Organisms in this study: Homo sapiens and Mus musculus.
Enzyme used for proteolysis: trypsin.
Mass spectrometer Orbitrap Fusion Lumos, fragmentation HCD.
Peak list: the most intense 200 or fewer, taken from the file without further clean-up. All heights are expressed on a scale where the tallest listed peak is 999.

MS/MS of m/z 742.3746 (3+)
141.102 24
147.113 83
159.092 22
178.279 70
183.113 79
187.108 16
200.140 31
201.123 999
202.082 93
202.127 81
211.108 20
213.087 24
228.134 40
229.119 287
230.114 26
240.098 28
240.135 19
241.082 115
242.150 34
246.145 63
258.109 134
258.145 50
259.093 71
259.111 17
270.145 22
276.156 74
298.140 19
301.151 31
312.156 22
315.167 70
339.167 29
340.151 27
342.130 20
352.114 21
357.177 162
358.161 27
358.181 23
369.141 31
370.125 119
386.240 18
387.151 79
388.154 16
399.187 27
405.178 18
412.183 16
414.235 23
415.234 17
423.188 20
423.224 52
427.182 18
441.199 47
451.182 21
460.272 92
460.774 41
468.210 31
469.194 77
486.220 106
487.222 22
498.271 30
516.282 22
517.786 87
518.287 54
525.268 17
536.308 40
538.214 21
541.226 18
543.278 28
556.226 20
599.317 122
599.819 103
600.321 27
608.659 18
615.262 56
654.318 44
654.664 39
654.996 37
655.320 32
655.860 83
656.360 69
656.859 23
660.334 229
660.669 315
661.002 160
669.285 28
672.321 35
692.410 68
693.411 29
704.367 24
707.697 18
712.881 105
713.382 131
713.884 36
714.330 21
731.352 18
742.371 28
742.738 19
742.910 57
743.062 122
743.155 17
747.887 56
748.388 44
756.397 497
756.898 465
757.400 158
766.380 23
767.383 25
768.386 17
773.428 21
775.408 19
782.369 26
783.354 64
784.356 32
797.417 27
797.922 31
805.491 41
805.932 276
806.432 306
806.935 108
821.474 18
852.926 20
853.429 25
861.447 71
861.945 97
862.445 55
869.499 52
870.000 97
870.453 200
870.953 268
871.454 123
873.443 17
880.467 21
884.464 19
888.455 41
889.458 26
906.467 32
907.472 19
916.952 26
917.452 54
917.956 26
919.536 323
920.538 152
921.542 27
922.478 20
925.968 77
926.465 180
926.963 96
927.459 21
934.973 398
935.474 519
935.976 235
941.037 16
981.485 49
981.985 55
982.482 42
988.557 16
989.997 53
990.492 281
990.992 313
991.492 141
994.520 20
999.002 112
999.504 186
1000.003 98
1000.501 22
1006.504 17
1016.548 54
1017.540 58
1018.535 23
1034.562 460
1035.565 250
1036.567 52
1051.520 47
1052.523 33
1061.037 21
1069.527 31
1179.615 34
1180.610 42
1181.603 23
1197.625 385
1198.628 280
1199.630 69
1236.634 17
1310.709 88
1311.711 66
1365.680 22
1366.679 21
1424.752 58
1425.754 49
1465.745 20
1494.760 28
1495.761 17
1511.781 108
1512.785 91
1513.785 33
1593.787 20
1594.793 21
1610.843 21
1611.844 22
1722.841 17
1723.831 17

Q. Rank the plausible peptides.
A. DLQEEVSNLYN(+0.98)NIRLFEK, high

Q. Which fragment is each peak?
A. y1+ 147.113, int(VS) 187.108, int(NL-CO) 200.140, a2+ 201.123, int(SN) 202.082, a2+ 13C 202.127, b2-H2O+ 211.108, int(NL) 228.134, b2+ 229.119, int(QE-CO) 230.114, int(QE-H2O) 240.098, int(EE-H2O) 241.082, int(LQ) 242.150, int(QE) 258.109, y2-H2O+ 258.145, int(EE) 259.093, int(QE) 13C 259.111, y2+ 276.156, int(VSN) 301.151, int(SNL) 315.167, b3-H2O+ 339.167, b3-NH3+ 340.151, b3+ 357.177, int(EEV) 358.161, b3+ 13C 358.181, int(QEE-H2O) 369.141, int(QEE) 387.151, int(QEE) 13C 388.154, int(VSNL) 414.235, y3+ 423.224, y7++ 460.272, y7++ 13C 460.774, b4-H2O+ 468.210, b4-NH3+ 469.194, b4+ 486.220, b4+ 13C 487.222, y8++ 517.786, y8++ 13C 518.287, y4+ 536.308, y9++ 599.317, y9++ 13C 599.819, y9++ 13C2 600.321, b5+ 615.262, y10++ 655.860, y10++ 13C 656.360, y10++ 13C2 656.859, y5+ 692.410, y5+ 13C 693.411, y11-NH3++ 704.367, y11++ 712.881, y11++ 13C 713.382, y11++ 13C2 713.884, b6+ 714.330, parent+++ 742.371, y12-NH3++ 747.887, y12-NH3++ 13C 748.388, y12++ 756.397, y12++ 13C 756.898, y12++ 13C2 757.400, b7-H2O+ 783.354, b7-H2O+ 13C 784.356, y13-NH3++ 797.417, y13-NH3++ 13C 797.922, y6+ 805.491, y13++ 805.932, y13++ 13C 806.432, y13++ 13C2 806.935, y14-H2O++ 861.447, y14-NH3++ 861.945, y14-NH3++ 13C 862.445, y14++ 870.453, y14++ 13C 870.953, y14++ 13C2 871.454, y7+ 919.536, y7+ 13C 920.538, y7+ 13C2 921.542, y15-H2O++ 925.968, y15-NH3++ 926.465, y15-NH3++ 13C 926.963, y15-NH3++ 13C2 927.459, y15++ 934.973, y15++ 13C 935.474, y15++ 13C2 935.976, y16-H2O++ 989.997, y16-NH3++ 990.492, y16-NH3++ 13C 990.992, y16-NH3++ 13C2 991.492, y16++ 999.002, y16++ 13C 999.504, y16++ 13C2 1000.003, y16++ 13C3 1000.501, y8-H2O+ 1016.548, y8-NH3+ 1017.540, y8-NH3+ 13C 1018.535, y8+ 1034.562, y8+ 13C 1035.565, y8+ 13C2 1036.567, y9-H2O+ 1179.615, y9-NH3+ 1180.610, y9-NH3+ 13C 1181.603, y9+ 1197.625, y9+ 13C 1198.628, y9+ 13C2 1199.630, y10+ 1310.709, y10+ 13C 1311.711, y11+ 1424.752, y11+ 13C 1425.754, y12-NH3+ 1494.760, y12-NH3+ 13C 1495.761, y12+ 1511.781, y12+ 13C 1512.785, y12+ 13C2 1513.785, y13+ 1610.843, y13+ 13C 1611.844

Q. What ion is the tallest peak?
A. The m/z 201.123 peak is a2+, meaning the first 2 residues (DL), charge 1+, minus CO.

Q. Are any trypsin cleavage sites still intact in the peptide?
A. Yes, 1; the enzyme did not cut after R14.

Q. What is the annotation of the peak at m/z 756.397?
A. mz=756.397; ion=y12++; description=the last 12 residues (SNLYNNIRLFEK), charge 2+